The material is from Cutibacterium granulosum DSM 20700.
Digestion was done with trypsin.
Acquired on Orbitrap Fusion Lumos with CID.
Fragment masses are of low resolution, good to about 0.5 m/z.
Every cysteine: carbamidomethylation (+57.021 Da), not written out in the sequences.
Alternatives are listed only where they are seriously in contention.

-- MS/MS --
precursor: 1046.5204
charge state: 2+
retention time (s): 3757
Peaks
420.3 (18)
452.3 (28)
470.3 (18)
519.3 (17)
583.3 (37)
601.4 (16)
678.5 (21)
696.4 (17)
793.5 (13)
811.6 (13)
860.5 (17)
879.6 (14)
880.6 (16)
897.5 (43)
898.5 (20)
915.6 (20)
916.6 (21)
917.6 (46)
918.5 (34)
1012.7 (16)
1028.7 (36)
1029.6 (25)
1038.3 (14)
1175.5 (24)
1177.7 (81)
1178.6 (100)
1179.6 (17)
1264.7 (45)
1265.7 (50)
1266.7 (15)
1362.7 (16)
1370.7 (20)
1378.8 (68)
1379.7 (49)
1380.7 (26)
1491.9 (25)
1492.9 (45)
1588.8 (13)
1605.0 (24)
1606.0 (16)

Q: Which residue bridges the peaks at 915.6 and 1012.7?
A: Delta = 97.1; match: proline (P) (residue mass 97.1).

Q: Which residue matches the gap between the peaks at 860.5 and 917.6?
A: The spacing comes out at 57.1. That corresponds to glycine (G), residue mass 57.0.

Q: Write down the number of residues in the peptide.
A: 19 residues.

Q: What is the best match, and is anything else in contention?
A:
  EGTTVLLNSPYGPDEVWSK [firm]

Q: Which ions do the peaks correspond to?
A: {"1177.7": "y(10)", "1378.8": "y(12)", "1379.7": "y(12) M+1", "917.6": "y(8)", "1264.7": "y(11)", "897.5": "b(9)-H2O", "918.5": "y(8) M+1", "1491.9": "y(13)", "1605.0": "y(14)", "898.5": "b(9)-H2O M+1", "915.6": "b(9)", "470.3": "b(5)-H2O", "420.3": "y(3)", "860.5": "y(7)", "519.3": "y(4)", "696.4": "b(7)-H2O", "1606.0": "y(14) M+1", "601.4": "b(6)", "1012.7": "b(10)", "811.6": "b(8)-NH3"}

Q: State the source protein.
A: Pyruvate-flavodoxin oxidoreductase (L860_08700, A0A9X5R0A4), residues 510 to 528; number of other genes with the same peptide: 1.

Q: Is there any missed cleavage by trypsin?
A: No.